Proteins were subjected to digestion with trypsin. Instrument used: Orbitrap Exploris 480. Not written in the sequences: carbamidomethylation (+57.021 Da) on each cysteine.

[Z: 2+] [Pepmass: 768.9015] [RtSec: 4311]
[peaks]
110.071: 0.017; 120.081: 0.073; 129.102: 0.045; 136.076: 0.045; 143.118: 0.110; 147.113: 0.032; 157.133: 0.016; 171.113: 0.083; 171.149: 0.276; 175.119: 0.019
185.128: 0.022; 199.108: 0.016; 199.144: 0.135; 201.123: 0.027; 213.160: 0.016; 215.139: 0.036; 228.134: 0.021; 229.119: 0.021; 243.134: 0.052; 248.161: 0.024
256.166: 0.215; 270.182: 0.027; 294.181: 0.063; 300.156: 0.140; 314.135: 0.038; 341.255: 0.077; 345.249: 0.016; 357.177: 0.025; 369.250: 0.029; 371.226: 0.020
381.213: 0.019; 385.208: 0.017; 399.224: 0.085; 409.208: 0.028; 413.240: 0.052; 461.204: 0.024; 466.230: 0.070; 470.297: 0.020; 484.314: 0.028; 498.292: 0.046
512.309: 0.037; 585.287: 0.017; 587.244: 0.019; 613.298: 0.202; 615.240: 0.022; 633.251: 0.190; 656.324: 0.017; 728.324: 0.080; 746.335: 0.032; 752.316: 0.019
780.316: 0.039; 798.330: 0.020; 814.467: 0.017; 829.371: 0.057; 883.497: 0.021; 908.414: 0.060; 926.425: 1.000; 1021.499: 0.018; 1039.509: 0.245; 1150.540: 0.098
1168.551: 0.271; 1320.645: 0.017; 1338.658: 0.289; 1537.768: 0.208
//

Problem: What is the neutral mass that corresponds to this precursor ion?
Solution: 1535.788 Da, i.e. (m/z − 1.00728) × 2.

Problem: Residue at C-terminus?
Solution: The residue is lysine (K).

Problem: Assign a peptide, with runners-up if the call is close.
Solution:
1. VVGIELPTDFGDFK [99%]

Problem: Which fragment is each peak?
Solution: 147.113: y(1) | 294.181: y(2) | 409.208: y(3) | 466.230: y(4) | 613.298: y(5) | 728.324: y(6) | 829.371: y(7) | 926.425: y(8) | 1039.509: y(9) | 1168.551: y(10) | 1338.658: y(12) | 199.144: b(2) | 256.166: b(3) | 369.250: b(4) | 498.292: b(5) | 129.102: y(1)-H2O | 908.414: y(8)-H2O | 1021.499: y(9)-H2O | 1150.540: y(10)-H2O | 1320.645: y(12)-H2O | 171.149: a(2) | 341.255: a(4) | 470.297: a(5) | 143.118: int(GI-CO) | 171.113: int(GI) | 199.108: int(PT) | 215.139: int(IE-CO) | 243.134: int(IE) | 270.182: int(VGI) | 300.156: int(GIE) | 314.135: int(PTD) | 399.224: int(VGIE) | 413.240: int(GIEL) | 461.204: int(PTDF) | 633.251: int(PTDFGD) | 120.081: F immonium

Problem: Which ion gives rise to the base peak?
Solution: m/z 926.425: y(8), the last 8 residues (PTDFGDFK), charge 1+.